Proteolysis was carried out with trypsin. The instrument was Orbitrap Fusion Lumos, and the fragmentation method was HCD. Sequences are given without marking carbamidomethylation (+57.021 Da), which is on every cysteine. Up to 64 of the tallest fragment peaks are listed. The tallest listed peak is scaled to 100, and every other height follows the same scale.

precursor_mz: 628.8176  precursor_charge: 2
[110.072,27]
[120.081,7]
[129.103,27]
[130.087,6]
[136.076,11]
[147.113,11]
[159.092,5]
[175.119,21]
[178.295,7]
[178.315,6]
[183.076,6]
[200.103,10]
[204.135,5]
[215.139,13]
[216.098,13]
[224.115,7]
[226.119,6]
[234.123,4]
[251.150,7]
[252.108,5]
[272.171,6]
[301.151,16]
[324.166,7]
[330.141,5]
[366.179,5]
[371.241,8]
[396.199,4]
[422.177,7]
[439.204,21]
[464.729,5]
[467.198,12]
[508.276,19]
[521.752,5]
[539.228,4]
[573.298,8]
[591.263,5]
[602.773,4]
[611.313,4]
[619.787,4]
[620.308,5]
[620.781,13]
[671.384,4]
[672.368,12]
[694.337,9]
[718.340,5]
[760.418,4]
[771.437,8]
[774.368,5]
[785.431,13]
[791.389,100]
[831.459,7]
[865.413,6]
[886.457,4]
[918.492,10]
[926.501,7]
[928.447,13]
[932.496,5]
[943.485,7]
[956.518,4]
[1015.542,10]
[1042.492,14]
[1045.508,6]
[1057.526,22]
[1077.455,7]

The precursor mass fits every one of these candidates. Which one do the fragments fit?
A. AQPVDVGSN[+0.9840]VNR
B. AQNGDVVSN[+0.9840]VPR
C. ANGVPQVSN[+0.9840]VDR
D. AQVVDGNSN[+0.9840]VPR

It is B, AQNGDVVSN[+0.9840]VPR. b and y ions that find a matching peak: 3 for A, 10 for B, 2 for C and 6 for D.

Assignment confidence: high
Fragment ions: 175.119 y1 | 272.171 y2 | 371.241 y3 | 573.298 y5 | 672.368 y6 | 771.437 y7 | 886.457 y8 | 943.485 y9 | 1057.526 y10 | 200.103 b2 | 183.076 b2-17 | 620.308 precursor-17^2